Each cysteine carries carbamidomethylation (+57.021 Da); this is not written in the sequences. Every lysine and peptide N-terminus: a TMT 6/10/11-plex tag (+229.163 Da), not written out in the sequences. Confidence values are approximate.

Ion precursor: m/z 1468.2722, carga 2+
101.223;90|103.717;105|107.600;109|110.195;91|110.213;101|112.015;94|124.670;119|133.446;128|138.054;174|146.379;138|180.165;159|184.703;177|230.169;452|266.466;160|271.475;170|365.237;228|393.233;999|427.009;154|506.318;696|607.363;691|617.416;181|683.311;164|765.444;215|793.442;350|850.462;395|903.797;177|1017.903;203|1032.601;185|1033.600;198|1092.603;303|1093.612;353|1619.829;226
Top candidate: YLTWGPLQEPDQSVPTFATTSVLR
P(correct): 0.90
Could also be: none close
Calculated mass: 2934.5330 Da
Precursor error: -1.1 ppm
Bond coverage: 6 of 23
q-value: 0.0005
Observed mass: 2934.530 Da
Ion assignments: y10 = 1092.603; b1 = 393.233; b2 = 506.318; b3 = 607.363; b4 = 793.442; b5 = 850.462; a1 = 365.237; a4 = 765.444; whole tag = 230.169; y10 isotope = 1093.612

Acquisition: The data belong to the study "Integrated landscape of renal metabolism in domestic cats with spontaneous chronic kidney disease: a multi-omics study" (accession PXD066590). The sample was sourced from Felis catus. Sample details: material: kidney cortex. Protease: trypsin. Mass spectrometer: Orbitrap Fusion Lumos.